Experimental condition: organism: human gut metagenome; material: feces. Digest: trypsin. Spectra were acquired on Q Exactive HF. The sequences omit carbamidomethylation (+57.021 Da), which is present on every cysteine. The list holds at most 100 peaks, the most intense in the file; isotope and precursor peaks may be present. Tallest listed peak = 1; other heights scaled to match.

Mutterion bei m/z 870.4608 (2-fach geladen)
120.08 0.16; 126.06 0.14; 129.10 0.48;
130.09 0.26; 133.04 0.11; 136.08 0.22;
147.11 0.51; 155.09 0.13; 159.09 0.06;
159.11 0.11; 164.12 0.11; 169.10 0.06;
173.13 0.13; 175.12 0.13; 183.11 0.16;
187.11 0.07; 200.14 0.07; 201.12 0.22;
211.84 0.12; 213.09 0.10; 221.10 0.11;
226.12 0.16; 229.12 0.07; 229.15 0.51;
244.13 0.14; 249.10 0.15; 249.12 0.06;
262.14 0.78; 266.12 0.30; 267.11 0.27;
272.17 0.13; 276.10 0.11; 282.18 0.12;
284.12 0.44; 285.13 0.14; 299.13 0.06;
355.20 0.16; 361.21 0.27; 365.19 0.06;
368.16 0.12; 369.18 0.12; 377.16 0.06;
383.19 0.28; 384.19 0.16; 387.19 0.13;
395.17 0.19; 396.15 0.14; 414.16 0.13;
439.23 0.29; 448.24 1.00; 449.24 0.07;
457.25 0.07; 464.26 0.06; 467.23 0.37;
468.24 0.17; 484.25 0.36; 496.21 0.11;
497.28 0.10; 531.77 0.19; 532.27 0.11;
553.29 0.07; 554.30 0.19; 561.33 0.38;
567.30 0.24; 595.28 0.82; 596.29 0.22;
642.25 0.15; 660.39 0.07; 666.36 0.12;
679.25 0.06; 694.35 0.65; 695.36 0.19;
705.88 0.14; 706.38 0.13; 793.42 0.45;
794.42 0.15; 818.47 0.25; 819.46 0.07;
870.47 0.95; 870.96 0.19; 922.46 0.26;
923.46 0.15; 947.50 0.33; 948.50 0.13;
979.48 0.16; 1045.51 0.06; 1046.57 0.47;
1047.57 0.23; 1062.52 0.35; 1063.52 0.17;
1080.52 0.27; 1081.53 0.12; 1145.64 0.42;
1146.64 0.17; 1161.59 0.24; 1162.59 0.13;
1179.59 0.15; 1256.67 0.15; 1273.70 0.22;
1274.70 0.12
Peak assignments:
147.11	y1+
262.14	y2+
361.21	y3+
448.24	y4+
561.33	y5+
660.39	y6+
818.47	y8+
947.50	y9+
1046.57	y10+
1145.64	y11+
1273.70	y12+
705.88	y13++
201.12	b2+
467.23	b4+
595.28	b5+
694.35	b6+
793.42	b7+
922.46	b8+
979.48	b9+
1080.52	b10+
1179.59	b11+
129.10	y1-H2O+
130.09	y1-NH3+
244.13	y2-H2O+
1256.67	y12-NH3+
183.11	b2-H2O+
1062.52	b10-H2O+
531.77	b10-H2O++
1161.59	b11-H2O+
173.13	a2+
439.23	a4+
666.36	a6+
159.11	internal SV-CO
169.10	internal SV-H2O
187.11	internal SV
229.12	internal VE
249.10	internal EH-H2O
266.12	internal HQ
267.11	internal EH
365.19	internal HQV
368.16	internal TEH
377.16	internal EHQ-H2O
387.19	internal VEGT
395.17	internal EHQ
464.26	internal HQVV
496.21	internal TEHQ
449.24	y4+ isotope
532.27	b10-H2O++ isotope
596.29	b5+ isotope
695.36	b6+ isotope
706.38	y13++ isotope
794.42	b7+ isotope
923.46	b8+ isotope
948.50	y9+ isotope
1047.57	y10+ isotope
1063.52	b10-H2O+ isotope
1081.53	b10+ isotope
1146.64	y11+ isotope
1162.59	b11-H2O+ isotope
1274.70	y12+ isotope
Possible peptides: {"VTEHQVVEGTVISVDK": "high, 99%"}
Chemical formula: C75H126N20O27
Calculated mass: 1738.9101 Da
Intensity explained: 68%
Backbone bonds with an ion: 14 of 15
Order not fixed by the main ion series: V1-T2